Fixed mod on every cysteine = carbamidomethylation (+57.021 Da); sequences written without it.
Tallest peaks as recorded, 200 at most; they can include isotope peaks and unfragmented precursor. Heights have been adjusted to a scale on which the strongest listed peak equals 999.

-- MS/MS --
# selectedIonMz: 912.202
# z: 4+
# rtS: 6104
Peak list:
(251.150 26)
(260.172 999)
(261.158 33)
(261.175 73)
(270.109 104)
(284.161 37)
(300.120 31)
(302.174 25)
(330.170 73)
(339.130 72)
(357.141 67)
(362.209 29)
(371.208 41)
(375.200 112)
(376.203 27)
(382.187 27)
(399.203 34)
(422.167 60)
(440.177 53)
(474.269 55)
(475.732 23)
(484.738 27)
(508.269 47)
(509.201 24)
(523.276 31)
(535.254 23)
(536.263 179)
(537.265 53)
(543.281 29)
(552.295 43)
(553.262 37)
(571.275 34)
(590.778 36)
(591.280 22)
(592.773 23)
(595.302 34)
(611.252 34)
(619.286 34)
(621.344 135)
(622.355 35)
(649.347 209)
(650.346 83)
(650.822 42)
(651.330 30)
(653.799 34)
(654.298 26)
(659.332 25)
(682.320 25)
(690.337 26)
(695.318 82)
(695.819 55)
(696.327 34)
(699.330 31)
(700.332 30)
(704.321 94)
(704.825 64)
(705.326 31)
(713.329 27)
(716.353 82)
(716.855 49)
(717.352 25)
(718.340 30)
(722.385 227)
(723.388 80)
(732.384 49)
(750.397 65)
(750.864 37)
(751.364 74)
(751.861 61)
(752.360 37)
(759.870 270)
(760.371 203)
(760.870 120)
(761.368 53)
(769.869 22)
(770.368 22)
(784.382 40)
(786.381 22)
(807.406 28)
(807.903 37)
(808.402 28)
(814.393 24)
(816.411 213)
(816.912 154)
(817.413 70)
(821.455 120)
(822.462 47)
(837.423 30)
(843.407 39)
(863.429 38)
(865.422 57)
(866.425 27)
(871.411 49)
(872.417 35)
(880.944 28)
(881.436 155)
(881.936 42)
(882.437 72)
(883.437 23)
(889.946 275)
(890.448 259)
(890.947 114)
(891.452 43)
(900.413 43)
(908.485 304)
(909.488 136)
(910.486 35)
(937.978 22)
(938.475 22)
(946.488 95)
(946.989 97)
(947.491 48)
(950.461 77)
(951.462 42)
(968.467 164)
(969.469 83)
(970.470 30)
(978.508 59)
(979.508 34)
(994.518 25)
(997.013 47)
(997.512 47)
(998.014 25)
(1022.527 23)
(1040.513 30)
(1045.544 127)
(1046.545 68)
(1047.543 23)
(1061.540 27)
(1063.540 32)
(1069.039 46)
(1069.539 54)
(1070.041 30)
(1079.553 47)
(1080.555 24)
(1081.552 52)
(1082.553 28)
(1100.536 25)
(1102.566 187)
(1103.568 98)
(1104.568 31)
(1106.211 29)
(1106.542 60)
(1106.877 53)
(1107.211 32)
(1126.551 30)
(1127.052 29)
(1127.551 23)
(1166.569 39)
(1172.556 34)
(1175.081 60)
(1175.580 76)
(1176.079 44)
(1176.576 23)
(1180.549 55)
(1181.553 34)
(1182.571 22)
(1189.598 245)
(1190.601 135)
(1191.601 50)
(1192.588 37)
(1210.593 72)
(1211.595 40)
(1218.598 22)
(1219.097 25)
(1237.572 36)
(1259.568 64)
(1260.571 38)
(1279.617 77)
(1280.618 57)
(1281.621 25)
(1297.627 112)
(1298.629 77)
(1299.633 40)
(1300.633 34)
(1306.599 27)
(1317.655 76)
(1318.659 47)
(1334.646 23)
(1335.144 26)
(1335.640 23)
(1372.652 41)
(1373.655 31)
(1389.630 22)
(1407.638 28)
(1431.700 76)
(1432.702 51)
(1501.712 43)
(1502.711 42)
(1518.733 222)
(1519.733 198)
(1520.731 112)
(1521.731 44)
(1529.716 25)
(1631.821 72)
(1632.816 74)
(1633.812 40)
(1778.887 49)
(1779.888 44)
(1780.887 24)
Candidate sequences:
1. TDLPGPFHITMSPDGSTLFISNQSGHSVTFVDAR[Methyl] (0.85)
Formula: C161H245N43O52S | Calculated monoisotopic mass: 3644.7569 Da | Share of listed intensity explained: 76% | Bond coverage: 24 of 33 | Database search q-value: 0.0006 | Measured neutral mass: 3644.779 Da | Stretches of unproven order: T1-L3, P4-H8, G15-S16, T29-F30, A33-R34
Peaks accounted for: {"251.150": "int(HI)", "260.172": "y(2)", "261.158": "int(LF)", "261.175": "y(2) M+1", "270.109": "int(PDG)", "300.120": "int(SPD)", "302.174": "a(3)", "330.170": "b(3)", "357.141": "int(SPDG)", "362.209": "int(TLF)", "375.200": "y(3)", "376.203": "y(3) M+1", "382.187": "int(PFH)", "399.203": "int(PGPF)", "474.269": "y(4)", "523.276": "y(9)^2", "536.263": "int(PGPFH)", "537.265": "int(PGPFH) M+1", "571.275": "int(PDGSTL)", "595.302": "y(11)^2", "649.347": "int(PGPFHI)", "650.346": "int(PGPFHI) M+1", "650.822": "y(12)-NH3^2", "659.332": "y(12)^2", "716.353": "y(13)^2", "716.855": "y(13)^2 M+1", "717.352": "y(13)^2 M+2", "722.385": "y(6)", "723.388": "y(6) M+1", "750.864": "y(14)-H2O^2", "751.364": "y(21)^3", "759.870": "y(14)^2", "760.371": "y(14)^2 M+1", "760.870": "y(14)^2 M+2", "761.368": "y(14)^2 M+3", "807.406": "y(15)-H2O^2", "807.903": "y(15)-NH3^2", "808.402": "y(15)-NH3^2 M+1", "816.411": "y(15)^2", "816.912": "y(15)^2 M+1", "817.413": "y(15)^2 M+2", "821.455": "y(7)", "822.462": "y(7) M+1", "837.423": "a(8)", "865.422": "b(8)", "866.425": "b(8) M+1", "880.944": "y(16)-H2O^2", "881.436": "y(16)-NH3^2", "881.936": "y(16)-NH3^2 M+1", "882.437": "y(16)-NH3^2 M+2", "889.946": "y(16)^2", "890.448": "y(16)^2 M+1", "890.947": "y(16)^2 M+2", "891.452": "y(16)^2 M+3", "908.485": "y(8)", "909.488": "y(8) M+1", "910.486": "y(8) M+2", "937.978": "y(17)-NH3^2", "938.475": "y(17)-NH3^2 M+1", "946.488": "y(17)^2", "946.989": "y(17)^2 M+1", "947.491": "y(17)^2 M+2", "978.508": "b(9)", "979.508": "b(9) M+1", "997.013": "y(18)^2", "997.512": "y(18)^2 M+1", "998.014": "y(18)^2 M+2", "1045.544": "y(9)", "1046.545": "y(9) M+1", "1047.543": "y(9) M+2", "1061.540": "b(10)-H2O", "1069.039": "y(20)^2", "1069.539": "y(20)^2 M+1", "1070.041": "y(20)^2 M+2", "1079.553": "b(10)", "1080.555": "b(10) M+1", "1102.566": "y(10)", "1103.568": "y(10) M+1", "1104.568": "y(10) M+2", "1106.211": "y(31)^3", "1106.542": "y(31)^3 M+1", "1106.877": "y(31)^3 M+2", "1107.211": "y(31)^3 M+3", "1126.551": "y(21)^2", "1127.052": "y(21)^2 M+1", "1127.551": "y(21)^2 M+2", "1166.569": "y(22)-NH3^2", "1175.081": "y(22)^2", "1175.580": "y(22)^2 M+1", "1176.079": "y(22)^2 M+2", "1176.576": "y(22)^2 M+3", "1189.598": "y(11)", "1190.601": "y(11) M+1", "1191.601": "y(11) M+2", "1192.588": "b(11)-H2O", "1210.593": "b(11)", "1211.595": "b(11) M+1", "1218.598": "y(23)^2", "1219.097": "y(23)^2 M+1", "1279.617": "b(12)-H2O", "1280.618": "b(12)-H2O M+1", "1281.621": "b(12)-H2O M+2", "1297.627": "b(12)", "1298.629": "b(12) M+1", "1299.633": "b(12) M+2", "1300.633": "b(12) M+3", "1317.655": "y(12)", "1318.659": "y(12) M+1", "1334.646": "y(25)^2", "1335.144": "y(25)^2 M+1", "1335.640": "y(25)^2 M+2", "1431.700": "y(13)", "1432.702": "y(13) M+1", "1501.712": "y(14)-NH3", "1502.711": "y(14)-NH3 M+1", "1518.733": "y(14)", "1519.733": "y(14) M+1", "1520.731": "y(14) M+2", "1521.731": "y(14) M+3", "1631.821": "y(15)", "1632.816": "y(15) M+1", "1633.812": "y(15) M+2", "1778.887": "y(16)", "1779.888": "y(16) M+1", "1780.887": "y(16) M+2"}

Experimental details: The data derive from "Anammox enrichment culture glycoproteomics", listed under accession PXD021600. The study covers Candidatus Kuenenia stuttgartensis and Candidatus Brocadia sapporoensis. The sample: material: enrichment culture biomass. Digestion: trypsin. Setup: Q Exactive, HCD.